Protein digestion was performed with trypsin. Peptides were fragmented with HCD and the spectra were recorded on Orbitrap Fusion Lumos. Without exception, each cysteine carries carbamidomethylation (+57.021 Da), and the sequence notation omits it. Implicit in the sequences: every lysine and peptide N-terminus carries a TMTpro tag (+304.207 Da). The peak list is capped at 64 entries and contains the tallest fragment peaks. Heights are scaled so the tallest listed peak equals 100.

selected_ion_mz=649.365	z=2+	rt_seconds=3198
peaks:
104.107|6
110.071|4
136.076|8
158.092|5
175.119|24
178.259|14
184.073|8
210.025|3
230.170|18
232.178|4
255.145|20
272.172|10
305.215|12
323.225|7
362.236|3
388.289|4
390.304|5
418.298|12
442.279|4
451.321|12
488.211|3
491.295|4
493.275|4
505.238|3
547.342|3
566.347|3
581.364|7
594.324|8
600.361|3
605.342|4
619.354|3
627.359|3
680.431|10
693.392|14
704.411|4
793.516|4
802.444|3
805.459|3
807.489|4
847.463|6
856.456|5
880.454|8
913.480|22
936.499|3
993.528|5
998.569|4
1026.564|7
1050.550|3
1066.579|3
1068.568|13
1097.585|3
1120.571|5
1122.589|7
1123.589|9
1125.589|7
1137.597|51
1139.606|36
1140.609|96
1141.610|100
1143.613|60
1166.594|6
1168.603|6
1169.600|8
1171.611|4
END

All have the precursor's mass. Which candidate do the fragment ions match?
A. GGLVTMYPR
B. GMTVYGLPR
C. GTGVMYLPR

B. Matches among the b and y ions: 5 for A, 14 for B and 6 for C.

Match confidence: 0.99
Peak annotations: 175.119 -> y1; 272.172 -> y2; 442.279 -> y4; 605.342 -> y5; 704.411 -> y6; 805.459 -> y7; 936.499 -> y8; 362.236 -> b1; 493.275 -> b2; 594.324 -> b3; 693.392 -> b4; 856.456 -> b5; 913.480 -> b6; 1026.564 -> b7; 158.092 -> y1-17; 255.145 -> y2-17; 998.569 -> a7; 136.076 -> immonium Y; 305.215 -> whole tag